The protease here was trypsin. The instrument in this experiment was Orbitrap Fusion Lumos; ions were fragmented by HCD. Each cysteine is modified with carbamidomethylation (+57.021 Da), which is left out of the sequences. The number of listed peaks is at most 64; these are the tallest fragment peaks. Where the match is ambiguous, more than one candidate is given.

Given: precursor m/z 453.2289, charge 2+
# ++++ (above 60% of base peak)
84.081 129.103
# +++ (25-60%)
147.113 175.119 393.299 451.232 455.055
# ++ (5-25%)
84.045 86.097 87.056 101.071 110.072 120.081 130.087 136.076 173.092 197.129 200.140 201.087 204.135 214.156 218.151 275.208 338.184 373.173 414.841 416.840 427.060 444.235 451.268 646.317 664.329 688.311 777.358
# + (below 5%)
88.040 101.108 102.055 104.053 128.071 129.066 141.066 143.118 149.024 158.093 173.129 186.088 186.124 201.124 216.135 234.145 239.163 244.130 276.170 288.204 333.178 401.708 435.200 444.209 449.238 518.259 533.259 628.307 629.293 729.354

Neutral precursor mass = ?
904.443 Da, obtained as 2 × (m/z − 1.00728).

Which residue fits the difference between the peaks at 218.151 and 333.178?
The interval measures 115.027 and matches aspartate (D), residue mass 115.027.

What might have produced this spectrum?
KMQANDAK
How sure: 99%
Competing matches: none

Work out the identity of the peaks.
imm Q-17 at 84.045, imm K-17 at 84.081, imm N at 87.056, imm D at 88.040, imm Q at 101.071, a1 at 101.108, imm M at 104.053, y1-18 at 129.103, y1-17 at 130.087, y1 at 147.113, y2-18 at 200.140, y2-17 at 201.124, y2 at 218.151, y3 at 333.178, y5 at 518.259, y6-18 at 628.307, y6-17 at 629.293, y6 at 646.317, b6 at 688.311, y7 at 777.358

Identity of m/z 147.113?
You are looking at y1 at m/z 147.113, which corresponds to the last residue (K), charge 1+.